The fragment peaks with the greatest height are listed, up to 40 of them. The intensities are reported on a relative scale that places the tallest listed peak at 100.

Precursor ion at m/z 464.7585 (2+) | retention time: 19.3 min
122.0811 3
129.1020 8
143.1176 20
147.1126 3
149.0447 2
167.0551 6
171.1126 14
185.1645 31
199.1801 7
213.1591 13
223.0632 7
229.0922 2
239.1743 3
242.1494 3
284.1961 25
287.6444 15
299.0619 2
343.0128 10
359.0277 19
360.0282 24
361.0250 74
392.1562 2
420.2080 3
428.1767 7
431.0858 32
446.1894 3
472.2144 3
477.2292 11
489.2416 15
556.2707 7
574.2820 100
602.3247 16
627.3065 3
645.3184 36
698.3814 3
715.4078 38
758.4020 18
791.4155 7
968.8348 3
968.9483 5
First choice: GLLAPGGSEK [very strong, 99%]
Mods: none | Molecular formula: C40H69N11O14 | Monoisotopic mass: 927.5025 Da | Mass error: -0.1 ppm | Share of listed intensity explained: 45% | Bonds covered: 6 of 9 | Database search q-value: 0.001 | From protein: Uncharacterized protein (SS50377_11633, V6LUF4) | Taxon: Spironucleus salmonicida | Order not shown by the fragments: G1-L2, G7-E9
Ions assigned: [(129.1020, "y_1-H2O"), (143.1176, "a_2"), (147.1126, "y_1"), (171.1126, "b_2"), (284.1961, "b_3"), (287.6444, "y_6 2+"), (420.2080, "y_4"), (428.1767, "internal PGGSE"), (477.2292, "y_5"), (556.2707, "y_6-H2O"), (574.2820, "y_6"), (627.3065, "y_7-H2O"), (645.3184, "y_7"), (758.4020, "y_8")]

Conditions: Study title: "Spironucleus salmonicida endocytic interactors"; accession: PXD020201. In terms of species, the sample is from Spironucleus salmonicida. Proteins were cut into peptides with trypsin. The measurements were made on Orbitrap Fusion Lumos.